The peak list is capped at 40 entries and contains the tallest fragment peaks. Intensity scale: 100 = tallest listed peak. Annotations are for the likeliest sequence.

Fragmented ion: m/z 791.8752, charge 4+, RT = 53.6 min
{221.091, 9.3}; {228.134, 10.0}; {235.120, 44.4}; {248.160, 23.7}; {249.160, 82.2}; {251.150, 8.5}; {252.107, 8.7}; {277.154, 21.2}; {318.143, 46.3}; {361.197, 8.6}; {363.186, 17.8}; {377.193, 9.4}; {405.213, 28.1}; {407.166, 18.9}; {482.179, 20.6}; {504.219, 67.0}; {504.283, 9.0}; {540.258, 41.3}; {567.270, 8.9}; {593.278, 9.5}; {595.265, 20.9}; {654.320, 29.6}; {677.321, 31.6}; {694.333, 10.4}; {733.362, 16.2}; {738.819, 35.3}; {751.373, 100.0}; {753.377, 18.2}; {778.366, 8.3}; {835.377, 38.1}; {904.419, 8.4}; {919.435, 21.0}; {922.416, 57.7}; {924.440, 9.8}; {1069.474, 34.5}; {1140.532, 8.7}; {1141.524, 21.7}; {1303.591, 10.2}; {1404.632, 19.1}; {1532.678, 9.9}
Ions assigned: 922.416 y7, 540.258 y3, 835.377 y6, 1069.474 y8, 677.321 y4, 595.265 b5, 482.179 b4, 1404.632 y11, 694.333 b6, 1303.591 y10, 1532.678 y13, 377.193 y2, 567.270 a5, 1140.532 y9, 904.419 y7-H2O, 778.366 y5
Top candidate: C(+57.02)SPHLVLSALTSDNHGATYAFSGTHYW(+15.99)R
Estimated probability: 70%
Could also be: other, 30%

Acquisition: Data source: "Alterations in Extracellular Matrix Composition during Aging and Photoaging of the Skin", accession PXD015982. Sample from Homo sapiens. Experimental condition: material: skin, inner arm (sun-protected); extract: cellular fraction (NaCl/CHAPS). Protease: trypsin. Note that the instrument was LTQ Orbitrap Velos.